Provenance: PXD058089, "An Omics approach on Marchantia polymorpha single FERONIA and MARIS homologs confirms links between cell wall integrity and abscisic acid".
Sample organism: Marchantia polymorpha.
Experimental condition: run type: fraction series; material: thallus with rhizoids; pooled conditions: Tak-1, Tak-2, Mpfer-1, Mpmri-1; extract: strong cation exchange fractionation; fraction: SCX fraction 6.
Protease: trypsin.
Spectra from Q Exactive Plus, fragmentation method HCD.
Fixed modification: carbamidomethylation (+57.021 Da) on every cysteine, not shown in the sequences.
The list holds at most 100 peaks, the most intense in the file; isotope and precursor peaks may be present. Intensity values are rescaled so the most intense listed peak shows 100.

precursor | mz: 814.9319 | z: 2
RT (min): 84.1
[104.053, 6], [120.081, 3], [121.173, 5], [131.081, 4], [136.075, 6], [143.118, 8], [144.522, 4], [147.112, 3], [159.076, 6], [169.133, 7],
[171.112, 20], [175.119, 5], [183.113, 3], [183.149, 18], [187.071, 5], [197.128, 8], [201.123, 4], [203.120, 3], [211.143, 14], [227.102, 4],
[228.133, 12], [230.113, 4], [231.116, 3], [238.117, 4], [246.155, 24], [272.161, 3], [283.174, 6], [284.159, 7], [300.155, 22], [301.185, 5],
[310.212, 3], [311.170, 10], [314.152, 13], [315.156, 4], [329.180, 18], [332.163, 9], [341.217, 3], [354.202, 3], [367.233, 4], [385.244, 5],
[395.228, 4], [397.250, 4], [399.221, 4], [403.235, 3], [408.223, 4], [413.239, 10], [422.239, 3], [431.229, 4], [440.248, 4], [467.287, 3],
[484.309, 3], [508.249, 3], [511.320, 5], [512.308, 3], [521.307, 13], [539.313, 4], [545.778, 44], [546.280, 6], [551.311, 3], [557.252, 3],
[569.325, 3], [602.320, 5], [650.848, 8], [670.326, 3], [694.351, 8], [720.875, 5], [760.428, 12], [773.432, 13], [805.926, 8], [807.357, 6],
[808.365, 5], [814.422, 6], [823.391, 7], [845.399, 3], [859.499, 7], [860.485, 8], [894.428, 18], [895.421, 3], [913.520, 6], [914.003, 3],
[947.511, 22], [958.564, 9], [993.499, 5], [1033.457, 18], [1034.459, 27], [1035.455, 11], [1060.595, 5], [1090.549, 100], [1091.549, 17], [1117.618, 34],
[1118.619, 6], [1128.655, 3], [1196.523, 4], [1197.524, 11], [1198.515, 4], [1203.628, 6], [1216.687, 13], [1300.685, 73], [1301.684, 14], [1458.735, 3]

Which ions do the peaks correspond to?
- y_1 +R, 175.12
- y_2 +A, 246.16
- y_4 +FD, 508.25
- y_6 +SV, 694.35
- y_7 +E, 823.39
- y_8 +A, 894.43
- y_9 +V, 993.50
- y_10 +P, 1090.55
- y_10++, 545.78
- y_11 +L, 1203.63
- y_11++, 602.32
- y_12 +P, 1300.69
- y_12++, 650.85
- b_2 +VA, 171.11
- b_3 +G, 228.13
- b_4 +T, 329.18
- b_6 +PL, 539.31
- y_14-H2O++, 720.88
- b_4-H2O, 311.17
- b_5-H2O, 408.22
- b_6-H2O, 521.31
- a_2, 143.12
- a_4, 301.19
- a_6, 511.32
- precursor-H2O++, 805.93
- int(GT-CO), 131.08
- int(GT), 159.08
- int(PV-CO), 169.13
- int(PL-CO), 183.15
- int(PV), 197.13
- int(PL), 211.14
- int(AGT), 230.11
- int(LPV), 310.21
- imm F, 120.08
- y_10++ M+1, 546.28
- y_10 M+1, 1091.55
- y_12 M+1, 1301.68

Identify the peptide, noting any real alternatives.
VAGTPLPVAESVFDAR, strong, 90%
Further peaks fit a co-eluting peptide: EGLLVGISSGAATAAAIK/2 at m/z 814.96, with y_1 147.11, b_2 187.07, b_3 300.16, b_4 413.24, b_5 512.31, b_6 569.33, y_10 860.49, y_11 947.51, y_12 1060.60, y_13 1117.62, y_14 1216.69